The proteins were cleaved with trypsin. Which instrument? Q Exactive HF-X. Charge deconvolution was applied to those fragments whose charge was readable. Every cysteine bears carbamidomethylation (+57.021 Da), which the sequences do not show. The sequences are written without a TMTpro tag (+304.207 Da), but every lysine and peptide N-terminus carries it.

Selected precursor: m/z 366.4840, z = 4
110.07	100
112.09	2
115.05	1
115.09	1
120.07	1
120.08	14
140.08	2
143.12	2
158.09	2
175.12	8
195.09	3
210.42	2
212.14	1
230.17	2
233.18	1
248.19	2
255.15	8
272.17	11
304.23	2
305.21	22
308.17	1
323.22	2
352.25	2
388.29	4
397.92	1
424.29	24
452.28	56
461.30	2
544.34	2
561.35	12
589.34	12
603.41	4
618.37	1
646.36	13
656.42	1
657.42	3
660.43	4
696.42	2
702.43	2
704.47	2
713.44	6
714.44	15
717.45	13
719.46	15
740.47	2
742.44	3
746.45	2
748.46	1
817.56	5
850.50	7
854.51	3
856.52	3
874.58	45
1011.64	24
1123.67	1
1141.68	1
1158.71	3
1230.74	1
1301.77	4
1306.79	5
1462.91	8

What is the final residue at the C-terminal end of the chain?
The residue is arginine (R).

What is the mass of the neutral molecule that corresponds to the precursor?
1461.907 Da; that is (m/z − 1.00728) times 4.

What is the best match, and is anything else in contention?
FHGLKPR
Estimated confidence: 0.99

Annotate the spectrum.
mz,ion
110.07,immonium H
112.09,immonium R-NH3
120.08,immonium F
158.09,y1-NH3
175.12,y1
195.09,int HG
255.15,y2-NH3
272.17,y2
305.21,tag ion
308.17,int HGL
397.92,b5+++
424.29,a1
452.28,b1
561.35,a2
589.34,b2
603.41,int GLK
618.37,a3
646.36,b3
704.47,y3
740.47,int HGLK
817.56,y4
874.58,y5
1011.64,y6
1462.91,prec

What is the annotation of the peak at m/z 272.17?
m/z: 272.17 | Ion: y2 | Description: the last 2 residues (PR), charge 1+

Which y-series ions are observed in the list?
y1, y2, y3, y4, y5 and y6.

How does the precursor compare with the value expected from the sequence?
The calculated m/z equals 366.4839; accordingly, the error equals +0.2 ppm.